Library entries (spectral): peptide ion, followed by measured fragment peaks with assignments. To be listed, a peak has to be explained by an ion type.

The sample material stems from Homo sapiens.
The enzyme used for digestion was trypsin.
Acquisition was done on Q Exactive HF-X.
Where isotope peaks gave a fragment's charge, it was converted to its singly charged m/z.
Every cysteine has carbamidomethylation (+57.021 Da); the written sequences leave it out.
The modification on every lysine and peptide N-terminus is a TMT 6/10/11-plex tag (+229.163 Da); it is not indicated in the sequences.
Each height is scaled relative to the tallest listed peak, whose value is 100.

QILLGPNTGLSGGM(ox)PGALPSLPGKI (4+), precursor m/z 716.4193
pk 155.081 10 GP internal
pk 157.097 3 PS-CO internal
pk 167.081 9 PS-H2O internal
pk 185.092 7 PS internal
pk 202.082 3 SGG internal
pk 212.103 4 PN internal
pk 226.118 17 PGA internal
pk 230.170 27 intact tag
pk 269.124 3 GPN internal
pk 280.165 8 LPS-H2O internal
pk 295.140 3 PNT-H2O internal
pk 298.176 4 LPS internal
pk 313.151 2 PNT internal
pk 339.203 4 PGAL internal
pk 349.117 3 SGGM(ox) internal
pk 358.228 9 b1
pk 471.313 15 b2
pk 489.359 6 y2
pk 512.339 6 PGK internal
pk 546.381 14 y3
pk 584.397 26 b3
pk 643.434 100 y4
pk 697.481 33 b4
pk 754.503 31 b5
pk 809.506 2 PSLPGK internal
pk 843.551 4 y6
pk 940.603 31 y7
pk 965.596 5 b7
pk 1048.635 11 b8-H2O
pk 1066.645 7 b8
pk 1105.655 11 b9-H2O
pk 1123.667 9 b9
pk 1236.748 3 b10
pk 1419.811 9 b13-H2O
How sure: very strong, 98%

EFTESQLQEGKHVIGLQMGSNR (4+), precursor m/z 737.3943
pk 101.071 29 imm. Q
pk 102.055 13 imm. E
pk 110.071 39 imm. H
pk 175.119 17 y1
pk 216.098 15 SQ internal
pk 230.170 38 intact tag
pk 242.150 9 QL internal
pk 359.213 18 b1
pk 415.287 10 GK internal
pk 433.216 20 y4
pk 506.281 23 b2
pk 544.330 13 EGK internal
pk 552.346 16 GKH internal
pk 564.256 28 y5
pk 589.319 26 b3-H2O
pk 607.329 40 b3
pk 672.389 9 QEGK internal
pk 675.288 9 y6-NH3
pk 681.389 11 EGKH internal
pk 692.314 29 y6
pk 718.361 24 b4-H2O
pk 805.395 55 y7
pk 823.404 52 b5
pk 862.421 91 y8
pk 923.464 13 a6
pk 933.452 15 b6-H2O
pk 951.463 80 b6
pk 958.480 7 y9-NH3
pk 975.504 100 y9
pk 1064.547 28 b7
pk 1074.573 30 y10
pk 1192.606 8 b8
pk 1211.633 14 y11
pk 1625.912 41 y13
pk 1707.936 12 a11
pk 1718.902 13 b11-NH3
pk 1735.929 61 b11
pk 1754.955 45 y14
pk 1844.992 66 a12
pk 1855.960 17 b12-NH3
pk 1865.009 14 y15-H2O
pk 1872.987 88 b12
pk 1883.014 38 y15
pk 1944.059 25 a13
pk 1972.057 22 b13
pk 1996.099 26 y16
pk 2085.140 9 b14
pk 2142.160 14 b15
How sure: very strong, 99%